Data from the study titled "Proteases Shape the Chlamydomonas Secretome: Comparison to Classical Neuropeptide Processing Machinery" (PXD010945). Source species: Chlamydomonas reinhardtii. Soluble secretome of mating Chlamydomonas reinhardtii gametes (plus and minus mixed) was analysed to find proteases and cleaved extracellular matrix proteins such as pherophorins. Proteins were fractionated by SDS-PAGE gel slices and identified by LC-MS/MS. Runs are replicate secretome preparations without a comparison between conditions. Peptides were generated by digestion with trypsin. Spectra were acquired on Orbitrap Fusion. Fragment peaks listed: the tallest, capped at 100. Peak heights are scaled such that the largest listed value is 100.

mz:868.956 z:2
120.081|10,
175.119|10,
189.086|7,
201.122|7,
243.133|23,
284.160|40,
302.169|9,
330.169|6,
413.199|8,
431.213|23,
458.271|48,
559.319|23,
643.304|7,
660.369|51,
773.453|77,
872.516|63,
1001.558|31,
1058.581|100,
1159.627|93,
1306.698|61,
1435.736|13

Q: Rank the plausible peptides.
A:
1) TSLEFTGEVLTTPVSR	high

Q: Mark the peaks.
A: y1 at 175.119, y4 at 458.271, y5 at 559.319, y6 at 660.369, y7 at 773.453, y8 at 872.516, y9 at 1001.558, y10 at 1058.581, y11 at 1159.627, y12 at 1306.698, y13 at 1435.736, b2 at 189.086, b3 at 302.169, b4 at 431.213, b3-H2O at 284.160, b4-H2O at 413.199, SL internal at 201.122, LE internal at 243.133, imm. F at 120.081

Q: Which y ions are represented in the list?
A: y1, y4, y5, y6, y7, y8, y9, y10, y11, y12 and y13.

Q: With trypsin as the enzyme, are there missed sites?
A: No missed cleavages.